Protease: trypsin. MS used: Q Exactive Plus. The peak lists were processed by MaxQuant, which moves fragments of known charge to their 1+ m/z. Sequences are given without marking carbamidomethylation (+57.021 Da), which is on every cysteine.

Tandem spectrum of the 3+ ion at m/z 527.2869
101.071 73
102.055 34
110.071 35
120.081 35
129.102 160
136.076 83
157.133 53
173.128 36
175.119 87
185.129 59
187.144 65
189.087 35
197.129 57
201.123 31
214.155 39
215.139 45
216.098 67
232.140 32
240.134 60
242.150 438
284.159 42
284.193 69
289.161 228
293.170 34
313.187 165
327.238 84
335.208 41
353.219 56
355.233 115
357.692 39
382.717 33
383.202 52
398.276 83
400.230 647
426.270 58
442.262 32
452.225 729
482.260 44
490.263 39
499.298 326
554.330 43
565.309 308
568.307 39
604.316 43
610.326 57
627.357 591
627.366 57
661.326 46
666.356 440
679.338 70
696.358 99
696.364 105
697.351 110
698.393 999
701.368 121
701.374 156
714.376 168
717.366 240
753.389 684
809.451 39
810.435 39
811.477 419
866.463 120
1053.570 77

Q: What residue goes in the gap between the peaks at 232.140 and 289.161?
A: Measured gap 57.021 versus residue mass 57.021: a match to glycine (G).

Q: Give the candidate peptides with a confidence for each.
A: QKLESQISTLYGGR
Certainty: 99%
Runners-up: n/a

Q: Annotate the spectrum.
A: y1 175.119, y2 232.140, y3 289.161, y4 452.225, y5 565.309, y6 666.356, y7 753.389, y8 866.463, b6 714.376, b6^2 357.692, b2-NH3 240.134, b2-H2O^2 120.081, b3-NH3 353.219, b4-NH3 482.260, b5-H2O 568.307, b6-H2O 696.364, b6-NH3 697.351, b7-H2O 809.451, b7-NH3 810.435, a1 101.071, E immonium 102.055, Y immonium 136.076

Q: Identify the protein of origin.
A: ATP-dependent zinc metalloprotease FtsH (ftsH, Q8X9L0), residues 460 to 473.

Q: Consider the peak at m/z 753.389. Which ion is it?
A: That peak, m/z 753.389, is y7: the last 7 residues (STLYGGR), charge 1+.

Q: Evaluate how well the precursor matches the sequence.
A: From the calculated m/z, 527.2861, an error of +1.5 ppm follows.

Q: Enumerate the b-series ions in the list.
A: b6.